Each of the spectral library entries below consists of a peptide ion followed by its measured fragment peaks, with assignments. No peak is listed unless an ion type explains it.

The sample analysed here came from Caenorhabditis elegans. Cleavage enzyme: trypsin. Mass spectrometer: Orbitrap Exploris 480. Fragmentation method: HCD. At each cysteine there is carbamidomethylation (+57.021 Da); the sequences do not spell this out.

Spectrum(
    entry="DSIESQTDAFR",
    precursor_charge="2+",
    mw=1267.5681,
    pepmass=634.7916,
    mz=[120.081,173.128,175.072,175.119,201.123,203.065,215.138,216.097,243.135,298.139,316.149,322.185,393.224,508.255,609.298,737.351,824.386,935.428,936.404,953.431,1066.504],
    intensity=[28,11,12,22,11,26,9,12,15,34,17,11,20,11,26,21,100,14,10,86,13],
    ion=["F immonium","internal SI-CO","a2","y1","internal SI","b2","internal IE-CO","internal SQ","internal IE","b3-H2O","b3","y2","y3","y4","y5","y6","y7","y8-H2O","y8-NH3","y8","y9"]
)
Estimated probability: 0.99